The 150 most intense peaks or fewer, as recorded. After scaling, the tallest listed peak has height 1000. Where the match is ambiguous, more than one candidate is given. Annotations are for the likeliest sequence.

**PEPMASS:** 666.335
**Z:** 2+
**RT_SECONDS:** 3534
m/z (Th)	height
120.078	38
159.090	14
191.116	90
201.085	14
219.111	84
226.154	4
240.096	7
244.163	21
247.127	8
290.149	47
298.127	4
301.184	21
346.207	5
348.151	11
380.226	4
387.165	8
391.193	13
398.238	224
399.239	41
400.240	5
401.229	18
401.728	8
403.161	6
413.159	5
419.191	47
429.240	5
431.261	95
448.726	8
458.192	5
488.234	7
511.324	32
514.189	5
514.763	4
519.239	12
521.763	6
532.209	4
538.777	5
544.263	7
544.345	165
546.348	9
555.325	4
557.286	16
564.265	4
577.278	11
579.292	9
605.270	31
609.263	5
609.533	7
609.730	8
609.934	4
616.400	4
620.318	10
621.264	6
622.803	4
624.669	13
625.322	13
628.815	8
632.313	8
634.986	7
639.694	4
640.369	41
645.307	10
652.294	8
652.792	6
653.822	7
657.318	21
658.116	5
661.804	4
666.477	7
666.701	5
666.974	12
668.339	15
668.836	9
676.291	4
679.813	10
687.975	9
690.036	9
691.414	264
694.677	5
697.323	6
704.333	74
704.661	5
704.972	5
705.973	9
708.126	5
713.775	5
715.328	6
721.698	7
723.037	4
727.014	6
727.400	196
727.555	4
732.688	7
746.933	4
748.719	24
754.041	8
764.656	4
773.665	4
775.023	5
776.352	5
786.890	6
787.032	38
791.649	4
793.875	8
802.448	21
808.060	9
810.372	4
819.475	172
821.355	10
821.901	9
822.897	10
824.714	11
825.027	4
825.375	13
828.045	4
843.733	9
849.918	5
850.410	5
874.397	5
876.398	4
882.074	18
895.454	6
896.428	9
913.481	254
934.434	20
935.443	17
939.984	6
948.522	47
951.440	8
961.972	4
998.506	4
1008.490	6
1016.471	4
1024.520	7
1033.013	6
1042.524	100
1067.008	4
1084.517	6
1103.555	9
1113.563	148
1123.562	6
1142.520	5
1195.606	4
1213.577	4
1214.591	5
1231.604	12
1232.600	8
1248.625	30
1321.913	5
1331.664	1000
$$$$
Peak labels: 1331.66 is precursor+; 913.48 is y8+; 398.24 is y4+; 727.40 is y7+; 1113.56 is y10+; 1042.52 is y9+; 191.12 is a2+; 219.11 is b2+; 290.15 is b3+; 419.19 is b4+; 399.24 is y4+ M+1; 640.37 is y6+; 120.08 is immonium F; 511.32 is y5+; 605.27 is b5+; 244.16 is y2+; 657.32 is precursor-H2O++; 301.18 is y3+; 934.43 is b8+; 935.44 is b8+ M+1; 557.29 is y10++; 159.09 is immonium W; 577.28 is a5+; 821.36 is b7+; 448.73 is y8-NH3++; 387.17 is internal AEW; 1024.52 is y9-H2O+; 895.45 is y8-H2O+; 403.16 is internal EWS; 521.76 is y9++; 400.24 is y4+ M+2; 226.15 is y2-H2O+
Proposed peptide: AFAEWSEIPGPK (99%)
Modified residues: none
Chemical formula: C63H90N14O18
Monoisotopic mass: 1330.6558 Da
Matched intensity: 61%
Protein match: NAD-dependent aldehyde dehydrogenase (CPM_0623, A0A1N5TPY2)
Position in protein: 70-81
Species: Cuniculiplasma divulgatum
Neutral mass: 1330.655 Da
Residues whose order the peaks leave open: A1-F2, P11-K12

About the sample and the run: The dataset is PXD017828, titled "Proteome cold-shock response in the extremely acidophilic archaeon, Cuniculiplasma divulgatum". Sample species: Cuniculiplasma divulgatum. Sample details: strain: S5 (JCM 30642T); material: cells; medium: modified DSMZ medium 88. Proteins were digested with trypsin.